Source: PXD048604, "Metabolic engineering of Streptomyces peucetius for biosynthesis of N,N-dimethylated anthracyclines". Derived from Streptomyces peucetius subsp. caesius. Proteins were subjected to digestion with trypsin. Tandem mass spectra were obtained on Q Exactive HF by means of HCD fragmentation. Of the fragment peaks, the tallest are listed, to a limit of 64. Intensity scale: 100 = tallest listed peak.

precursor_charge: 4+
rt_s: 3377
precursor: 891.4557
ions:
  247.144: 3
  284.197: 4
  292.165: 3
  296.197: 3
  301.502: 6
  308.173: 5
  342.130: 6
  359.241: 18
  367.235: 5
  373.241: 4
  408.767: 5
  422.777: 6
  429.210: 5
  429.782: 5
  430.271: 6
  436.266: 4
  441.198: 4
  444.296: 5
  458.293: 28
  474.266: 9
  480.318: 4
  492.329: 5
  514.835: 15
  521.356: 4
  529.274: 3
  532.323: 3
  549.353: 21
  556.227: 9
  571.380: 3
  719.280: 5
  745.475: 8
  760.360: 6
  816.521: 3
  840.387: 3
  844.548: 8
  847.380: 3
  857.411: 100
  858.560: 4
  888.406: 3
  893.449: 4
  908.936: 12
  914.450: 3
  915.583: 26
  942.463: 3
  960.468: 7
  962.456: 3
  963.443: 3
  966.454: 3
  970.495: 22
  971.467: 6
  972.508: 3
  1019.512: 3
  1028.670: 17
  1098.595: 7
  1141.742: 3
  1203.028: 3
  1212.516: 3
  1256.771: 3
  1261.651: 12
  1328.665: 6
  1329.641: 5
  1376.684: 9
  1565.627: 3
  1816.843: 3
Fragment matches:
  359.241 y3
  474.266 y4
  760.360 y7
  857.411 y8
  429.210 y8^2
  970.495 y9
  1098.595 y10
  1261.651 y11
  1376.684 y12
  908.936 y16^2
  966.454 y17^2
  436.266 b3
  549.353 b4
  745.475 b6
  373.241 b6^2
  844.548 b7
  422.777 b7^2
  915.583 b8
  458.293 b8^2
  1028.670 b9
  514.835 b9^2
  1141.742 b10
  571.380 b10^2
  1256.771 b11
  840.387 y8-17
  1203.028 y21-17^2
  532.323 b4-17
  521.356 a4
  284.197 int(VAI)
  292.165 int(YK)
  296.197 int(PVV)
  342.130 int(PDE)
  367.235 int(PVVA)
  441.198 int(PDEV)
  480.318 int(PVVAI)
  556.227 int(PDEVD)
Suggested sequence: (cam)-KLHIPVVAILDTNC(cam)DPDEVDYKIPGNDDAIR (low, 40%); or K(cam)LHIPVVAILDTNC(cam)DPDEVDYKIPGNDDAIR (very low, 20%); or KLH(cam)IPVVAILDTNC(cam)DPDEVDYKIPGNDDAIR (very low, 15%)